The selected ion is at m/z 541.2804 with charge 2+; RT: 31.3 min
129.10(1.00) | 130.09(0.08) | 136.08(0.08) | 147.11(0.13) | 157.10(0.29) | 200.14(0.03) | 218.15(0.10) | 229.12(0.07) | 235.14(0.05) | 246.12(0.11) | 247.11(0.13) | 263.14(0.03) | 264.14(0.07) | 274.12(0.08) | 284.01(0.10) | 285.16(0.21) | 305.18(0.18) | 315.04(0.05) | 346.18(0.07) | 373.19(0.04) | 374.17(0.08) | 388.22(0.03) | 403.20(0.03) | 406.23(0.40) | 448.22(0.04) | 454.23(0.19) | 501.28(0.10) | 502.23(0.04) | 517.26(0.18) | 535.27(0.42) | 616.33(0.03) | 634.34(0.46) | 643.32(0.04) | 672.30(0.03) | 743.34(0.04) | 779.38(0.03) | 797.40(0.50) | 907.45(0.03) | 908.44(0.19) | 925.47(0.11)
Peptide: GVQYVETSAK (0.99)
Chemical formula: C47H76N12O17
Calculated monoisotopic mass: 1080.5451 Da
Error: +1.0 ppm
Intensity explained: 82%
Bond coverage: 8 of 9
Organism: Homo sapiens
Fragment ions: 129.10 [a2] | 797.40 [y7] | 634.34 [y6] | 535.27 [y5] | 406.23 [y4] | 157.10 [b2] | 285.16 [b3] | 454.23 [y8-18^2+] | 908.44 [y8-17] | 517.26 [y5-18] | 305.18 [y3] | 147.11 [y1] | 925.47 [y8] | 218.15 [y2] | 130.09 [y1-17] | 136.08 [immonium Y] | 229.12 [int VE] | 235.14 [int YV-28] | 448.22 [b4] | 616.33 [y6-18] | 200.14 [y2-18] | 263.14 [int YV] | 388.22 [y4-18] | 907.45 [y8-18]

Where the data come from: The sample comes from Homo sapiens. The fragments were produced by HCD.